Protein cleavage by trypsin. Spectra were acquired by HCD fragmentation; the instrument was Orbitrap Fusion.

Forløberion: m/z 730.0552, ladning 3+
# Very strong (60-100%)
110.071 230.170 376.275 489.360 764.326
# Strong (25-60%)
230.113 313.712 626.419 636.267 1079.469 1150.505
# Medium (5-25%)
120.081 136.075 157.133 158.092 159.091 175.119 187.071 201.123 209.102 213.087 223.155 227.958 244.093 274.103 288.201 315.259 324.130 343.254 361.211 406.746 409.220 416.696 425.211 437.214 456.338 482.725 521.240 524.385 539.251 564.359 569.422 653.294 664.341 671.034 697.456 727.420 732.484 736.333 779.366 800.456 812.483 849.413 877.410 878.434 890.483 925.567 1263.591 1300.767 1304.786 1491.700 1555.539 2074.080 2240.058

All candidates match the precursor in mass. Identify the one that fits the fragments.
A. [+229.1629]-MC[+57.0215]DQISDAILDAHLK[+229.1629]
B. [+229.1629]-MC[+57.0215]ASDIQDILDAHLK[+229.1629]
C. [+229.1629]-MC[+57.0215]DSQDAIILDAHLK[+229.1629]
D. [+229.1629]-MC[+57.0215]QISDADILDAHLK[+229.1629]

It's A: [+229.1629]-MC[+57.0215]DQISDAILDAHLK[+229.1629]. Compare the matched b and y ions: 17 for A, 13 for B, 14 for C and 14 for D.

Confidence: very strong, 99%
Assigned peaks: H immonium (110.071); int. DA (187.071); int. IS (201.123); int. AH (209.102); whole tag (230.170); int. DQ (244.093); int. SDA (274.103); y3++ (313.712); int. DAH (324.130); b1+ (361.211); y1+ (376.275); y5++ (406.746); int. LDAH (437.214); y2+ (489.360); b2+ (521.240); y3+ (626.419); b3+ (636.267); y4+ (697.456); a4+ (736.333); b4+ (764.326); y5+ (812.483); a5+ (849.413); b5+ (877.410); y6+ (925.567); b7+ (1079.469); b8+ (1150.505); b9+ (1263.591); b11+ (1491.700)